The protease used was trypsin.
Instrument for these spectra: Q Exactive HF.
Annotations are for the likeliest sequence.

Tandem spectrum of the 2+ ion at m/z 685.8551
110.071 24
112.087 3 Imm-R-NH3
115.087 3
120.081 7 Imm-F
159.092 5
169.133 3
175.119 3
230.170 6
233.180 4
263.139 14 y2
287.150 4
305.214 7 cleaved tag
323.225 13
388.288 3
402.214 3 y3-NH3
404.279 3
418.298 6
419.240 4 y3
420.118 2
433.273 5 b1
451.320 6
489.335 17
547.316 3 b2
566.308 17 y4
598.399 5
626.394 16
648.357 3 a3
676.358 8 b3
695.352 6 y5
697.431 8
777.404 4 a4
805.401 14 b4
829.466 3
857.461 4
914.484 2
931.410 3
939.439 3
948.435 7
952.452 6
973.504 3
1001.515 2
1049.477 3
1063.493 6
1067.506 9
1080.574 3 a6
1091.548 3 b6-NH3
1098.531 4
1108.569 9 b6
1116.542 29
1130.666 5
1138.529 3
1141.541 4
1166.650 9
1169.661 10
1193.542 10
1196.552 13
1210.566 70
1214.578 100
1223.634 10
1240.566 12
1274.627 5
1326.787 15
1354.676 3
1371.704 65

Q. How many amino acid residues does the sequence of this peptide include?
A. 8 amino acid residues.

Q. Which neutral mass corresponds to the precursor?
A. 1369.696 Da [(m/z − 1.00728) × 2].

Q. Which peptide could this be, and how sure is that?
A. [+304.2071]-QNEEFRPF
Match probability: 0.99
Next best: n/a

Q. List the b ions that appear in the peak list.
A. b1, b2, b3, b4 and b6.

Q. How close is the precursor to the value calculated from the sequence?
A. Theoretical m/z = 685.8548, thus error = +0.4 ppm.

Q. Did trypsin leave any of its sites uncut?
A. Zero missed sites.